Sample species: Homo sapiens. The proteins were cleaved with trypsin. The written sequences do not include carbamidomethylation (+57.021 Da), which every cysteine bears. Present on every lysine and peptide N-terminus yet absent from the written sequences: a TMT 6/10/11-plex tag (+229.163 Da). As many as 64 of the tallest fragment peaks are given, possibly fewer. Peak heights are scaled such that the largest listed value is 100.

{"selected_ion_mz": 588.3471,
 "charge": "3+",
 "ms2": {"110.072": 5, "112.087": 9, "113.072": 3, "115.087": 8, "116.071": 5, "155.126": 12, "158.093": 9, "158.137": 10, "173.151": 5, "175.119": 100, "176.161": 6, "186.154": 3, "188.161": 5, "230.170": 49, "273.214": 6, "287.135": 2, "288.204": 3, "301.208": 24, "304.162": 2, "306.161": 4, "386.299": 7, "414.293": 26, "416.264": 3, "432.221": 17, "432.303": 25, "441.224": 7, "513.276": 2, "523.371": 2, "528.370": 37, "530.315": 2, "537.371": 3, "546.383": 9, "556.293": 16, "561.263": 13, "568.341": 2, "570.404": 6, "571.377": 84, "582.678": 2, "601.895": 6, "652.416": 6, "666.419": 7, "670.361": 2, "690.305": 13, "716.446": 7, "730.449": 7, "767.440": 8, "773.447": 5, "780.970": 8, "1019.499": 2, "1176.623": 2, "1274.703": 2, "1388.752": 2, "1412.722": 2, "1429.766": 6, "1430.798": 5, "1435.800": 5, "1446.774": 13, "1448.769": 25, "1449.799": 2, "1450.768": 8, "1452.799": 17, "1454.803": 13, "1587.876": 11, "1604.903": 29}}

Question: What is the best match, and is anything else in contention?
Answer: KKEEEQER (0.99)

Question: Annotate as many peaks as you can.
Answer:
112.087,immonium R-NH3
158.093,y_1-NH3
175.119,y_1
230.170,whole tag
287.135,y_2-NH3
304.162,y_2
432.221,y_3
528.370,b_3-H2O(2+)
537.371,b_3(2+)
561.263,y_4
582.678,p-NH3(3+)
601.895,b_4(2+)
666.419,b_5(2+)
690.305,y_5
730.449,b_6(2+)
1176.623,y_7

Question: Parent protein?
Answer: Inner centromere protein (INCENP, Q9NQS7), residues 667 to 674.

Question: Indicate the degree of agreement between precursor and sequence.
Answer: By calculation the m/z is 588.3471, which means an error of +0.1 ppm.

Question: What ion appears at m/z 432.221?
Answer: Peak m/z 432.221 -> y_3: the last 3 residues (QER), charge 1+.